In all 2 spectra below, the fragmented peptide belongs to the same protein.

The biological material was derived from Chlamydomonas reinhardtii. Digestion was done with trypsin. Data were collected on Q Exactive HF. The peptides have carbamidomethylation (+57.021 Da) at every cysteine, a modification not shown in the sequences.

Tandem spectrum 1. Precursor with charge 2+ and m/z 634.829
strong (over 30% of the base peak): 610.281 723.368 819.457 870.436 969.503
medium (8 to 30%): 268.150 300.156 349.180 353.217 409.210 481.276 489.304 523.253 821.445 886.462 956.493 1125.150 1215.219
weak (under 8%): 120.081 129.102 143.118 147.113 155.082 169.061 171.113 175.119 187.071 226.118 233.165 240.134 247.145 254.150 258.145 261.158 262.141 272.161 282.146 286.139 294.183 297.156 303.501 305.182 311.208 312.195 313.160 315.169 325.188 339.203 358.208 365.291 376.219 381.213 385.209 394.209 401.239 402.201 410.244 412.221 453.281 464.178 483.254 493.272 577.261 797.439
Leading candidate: EGIVFLSNFDK (0.99)
Fragment ions:
imm F	120.081
y1-H2O+	129.102
internal-GI-CO	143.118
y1+	147.113
b2-H2O+	169.061
internal-GI	171.113
b2+	187.071
internal-FL-CO	233.165
internal-VF	247.145
internal-FL	261.158
y2+	262.141
a3+	272.161
b3-H2O+	282.146
b3+	300.156
b4-H2O+	381.213
y3+	409.210
internal-SNFD	464.178
y4+	523.253
y5+	610.281
y6+	723.368
y7+	870.436
y8+	969.503
Probably mixed in: ASVATAPGLAAAVGSSVLATGK (3+, m/z 633.69): b3+ 258.145, y3+ 305.182, y4+ 376.219, y5+ 489.304, y9+ 819.457

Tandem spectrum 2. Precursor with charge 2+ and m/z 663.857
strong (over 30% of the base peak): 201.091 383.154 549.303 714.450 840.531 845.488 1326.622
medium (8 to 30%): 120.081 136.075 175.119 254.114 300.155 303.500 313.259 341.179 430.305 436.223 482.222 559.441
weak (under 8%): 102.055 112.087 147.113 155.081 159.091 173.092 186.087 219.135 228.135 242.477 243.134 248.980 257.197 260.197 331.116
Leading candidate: (pyro)-QAAEVMGQVGIIK (0.99)
Fragment ions:
imm E	102.055
y1+	147.113
a2+	155.081
b3+	254.114
y2+	260.197
internal-AEV	300.155
b4+	383.154
y4+	430.305
b5+	482.222
y7+	714.450
y8+	845.488

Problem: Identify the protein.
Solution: V-type proton ATPase subunit H (CHLRE_01g027800v5, A8HQ97).

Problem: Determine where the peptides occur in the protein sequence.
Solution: QAAEVMGQVGIIK (252-264), EGIVFLSNFDK (336-346).

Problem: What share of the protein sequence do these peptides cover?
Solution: They cover 5% of the protein, 24 of its 463 residues.